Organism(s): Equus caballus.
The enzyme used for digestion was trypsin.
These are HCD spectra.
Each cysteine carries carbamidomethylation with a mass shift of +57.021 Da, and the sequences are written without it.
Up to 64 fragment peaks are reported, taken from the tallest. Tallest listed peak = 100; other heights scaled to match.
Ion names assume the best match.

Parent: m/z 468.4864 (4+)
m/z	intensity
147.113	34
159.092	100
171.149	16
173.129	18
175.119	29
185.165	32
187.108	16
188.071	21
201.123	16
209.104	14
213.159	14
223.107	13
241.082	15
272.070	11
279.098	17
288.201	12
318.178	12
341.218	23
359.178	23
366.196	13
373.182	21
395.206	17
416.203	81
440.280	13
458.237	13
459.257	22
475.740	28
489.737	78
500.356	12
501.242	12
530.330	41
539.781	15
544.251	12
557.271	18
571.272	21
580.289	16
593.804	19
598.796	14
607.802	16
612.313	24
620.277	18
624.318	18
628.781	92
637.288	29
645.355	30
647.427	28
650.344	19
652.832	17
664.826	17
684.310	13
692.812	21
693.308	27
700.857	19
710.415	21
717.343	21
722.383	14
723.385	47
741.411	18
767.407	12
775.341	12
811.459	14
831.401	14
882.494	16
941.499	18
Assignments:
- 580.29: b5
- 717.34: b6
- 359.18: b6^2+
- 831.40: b7
- 416.20: b7^2+
- 489.74: b8^2+
- 571.27: b9^2+
- 628.78: b10^2+
- 692.81: b11^2+
- 620.28: b10-17^2+
- 684.31: b11-17^2+
- 693.31: b11^2+ 13C
Proposed peptides: {"RAHNTHNFYDQELIL": "near certain"}
Monoisotopic mass: 1869.9122 Da
Bonds covered: 7 of 14
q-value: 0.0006
Organism: Equus caballus
Specificity: one end was not made by the enzyme